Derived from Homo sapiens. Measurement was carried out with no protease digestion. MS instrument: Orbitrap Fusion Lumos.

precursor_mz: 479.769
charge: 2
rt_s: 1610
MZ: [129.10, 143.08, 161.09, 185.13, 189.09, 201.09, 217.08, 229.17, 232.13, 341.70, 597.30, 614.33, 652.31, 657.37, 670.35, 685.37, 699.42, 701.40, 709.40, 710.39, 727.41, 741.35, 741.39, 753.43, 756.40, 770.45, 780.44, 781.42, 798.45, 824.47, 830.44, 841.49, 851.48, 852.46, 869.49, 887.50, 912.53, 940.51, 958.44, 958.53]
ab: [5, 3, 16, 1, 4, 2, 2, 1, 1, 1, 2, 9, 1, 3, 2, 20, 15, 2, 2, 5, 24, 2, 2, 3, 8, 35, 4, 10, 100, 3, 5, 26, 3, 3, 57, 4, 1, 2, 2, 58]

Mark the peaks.
161.09,y2
232.13,y3
701.40,y7
830.44,y8
614.33,b5
727.41,b6
798.45,b7
869.49,b8
143.08,y2-H2O
597.30,b5-NH3
709.40,b6-H2O
710.39,b6-NH3
780.44,b7-H2O
781.42,b7-NH3
851.48,b8-H2O
852.46,b8-NH3
699.42,a6
770.45,a7
841.49,a8
958.53,parent
185.13,internal-LA
201.09,internal-AE

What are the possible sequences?
KERAELAAA
Match confidence: almost certain, 99%
Lower-ranked matches: none

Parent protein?
Gamma-tubulin complex component 2 (TUBGCP2, Q9BSJ2), residues 103 to 111.

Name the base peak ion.
At m/z 798.45: b7, corresponding to the first 7 residues (KERAELA), charge 1+.

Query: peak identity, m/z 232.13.
The ion y3 gives the peak at m/z 232.13; it corresponds to the last 3 residues (AAA), charge 1+.

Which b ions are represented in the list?
b5, b6, b7 and b8.